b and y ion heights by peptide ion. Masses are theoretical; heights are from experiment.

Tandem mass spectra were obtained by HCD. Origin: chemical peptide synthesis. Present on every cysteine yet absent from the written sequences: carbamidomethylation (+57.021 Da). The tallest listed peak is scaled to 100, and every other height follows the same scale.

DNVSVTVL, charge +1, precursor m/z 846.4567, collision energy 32
230.077 100 b2+
231.170 5 y2+
329.146 62 b3+
332.218 3 y3+
416.178 26 b4+
515.246 6 b5+
616.294 11 b6+

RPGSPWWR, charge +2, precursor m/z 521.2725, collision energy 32
175.119 69 y1+
248.137 1 b5++
254.161 9 b2+
322.669 1 y4++
341.177 4 b6++
361.198 4 y2+
398.215 14 b4+
434.217 6 b7++
443.222 26 y7++
495.267 1 b5+
547.278 2 y3+
644.330 16 y4+
681.347 59 b6+
731.362 5 y5+
788.384 15 y6+
867.426 33 b7+
885.437 100 y7+

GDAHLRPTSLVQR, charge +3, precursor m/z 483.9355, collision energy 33
173.056 8 b2+
175.119 12 y1+
244.093 1 b3+
303.178 5 y2+
325.672 8 b6++
381.152 8 b4+
400.735 4 y7++
402.246 11 y3+
424.722 1 b8++
468.238 4 b9++
478.785 23 y8++
494.236 3 b5+
515.330 7 y4+
524.780 4 b10++
535.327 100 y9++
574.315 1 b11++
602.362 9 y5+
603.857 48 y10++
639.375 27 y11++
650.337 2 b6+
696.889 2 y12++
703.410 4 y6+
800.462 19 y7+
1048.553 1 b10+

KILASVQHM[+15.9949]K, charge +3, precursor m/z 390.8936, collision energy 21
147.113 3 y1+
216.107 4 y3++
242.186 5 b2+
280.136 8 y4++
294.148 16 y2+
329.671 6 y5++
355.270 3 b3+
373.187 13 y6++
408.705 25 y7++
426.307 7 b4+
431.207 35 y3+
439.266 6 b8++
465.247 100 y8++
512.784 6 b9++
513.340 24 b5+
521.789 82 y9++
559.266 30 y4+
612.408 10 b6+
658.334 5 y5+
740.466 3 b7+
745.366 14 y6+
816.403 15 y7+
929.487 2 y8+

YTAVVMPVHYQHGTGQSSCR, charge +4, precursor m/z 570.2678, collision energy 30
175.119 2 y1+
265.118 14 b2+
336.155 2 b3+
435.224 2 b4+
473.206 4 y12+++
495.215 4 y9++
509.214 5 y4+
538.579 25 y14+++
582.260 16 y15+++
615.282 9 y16+++
637.272 1 y5+
640.775 6 y11++
648.305 5 y17+++
648.640 2 b18+++
671.984 9 y18+++
694.294 6 y6+
709.305 26 y12++
758.839 5 y13++
795.341 5 y7+
807.366 100 y14++
852.363 10 y8+
872.886 36 y15++
922.420 35 y16++
971.954 7 y17++
972.457 2 b18++
989.422 7 y9+
1117.480 4 y10+
1280.544 5 y11+

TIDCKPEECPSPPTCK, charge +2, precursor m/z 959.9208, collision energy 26
147.113 2 y1+
215.139 5 b2+
307.143 7 y2+
330.166 6 b3+
408.191 1 y3+
490.197 21 b4+
505.244 8 y4+
602.297 65 y5+
618.292 26 b5+
651.279 1 y11++
689.329 2 y6+
715.344 10 b6+
786.381 22 y7+
795.341 66 y13++
852.855 44 y14++
886.868 2 b15++
909.397 1 y15++
946.412 20 y8+
973.430 13 b8+
1075.455 7 y9+
1133.460 12 b9+
1204.497 2 y10+
1301.550 100 y11+
1317.545 19 b11+
1429.645 3 y12+
1612.698 2 b14+
1704.703 2 y14+

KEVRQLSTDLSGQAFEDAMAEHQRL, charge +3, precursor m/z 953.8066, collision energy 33
258.145 26 b2+
277.164 13 y4++
288.203 24 y2+
377.204 11 y6++
416.262 41 y3+
442.724 17 y7++
478.243 11 y8++
513.314 16 b4+
529.285 89 b9++
553.320 90 y4+
585.828 33 b10++
629.344 35 b11++
657.854 13 b12++
673.812 16 y11++
682.363 45 y5+
721.884 35 b13++
753.400 100 y6+
757.402 42 b14++
830.936 11 b15++
841.489 16 b7+
884.441 72 y7+
952.971 10 b17++
955.478 88 y8+
1057.564 98 b9+
1070.505 83 y9+
1170.648 20 b10+
1199.547 58 y10+
1314.701 14 b12+
1346.616 33 y11+
1417.653 14 y12+

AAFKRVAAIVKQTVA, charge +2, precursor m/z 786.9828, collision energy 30
189.123 3 y2+
418.230 12 y4+
464.790 6 b9++
514.324 16 b10++
546.325 25 y5+
574.346 9 b5+
578.364 34 y11++
642.401 81 b12++
645.393 9 y6+
692.925 72 b13++
742.459 100 b14++
744.452 16 b7+
815.489 12 b8+
928.573 44 b9+
1027.641 69 b10+
1155.736 53 b11+
1283.816 6 y12+

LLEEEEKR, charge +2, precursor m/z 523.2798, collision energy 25
175.119 9 y1+
227.175 62 b2+
303.214 25 y2+
345.674 2 y5++
356.218 11 b3+
410.196 57 y6++
432.257 7 y3+
466.738 68 y7++
485.261 5 b4+
561.299 16 y4+
614.303 3 b5+
690.342 31 y5+
743.346 8 b6+
819.384 100 y6+
932.468 9 y7+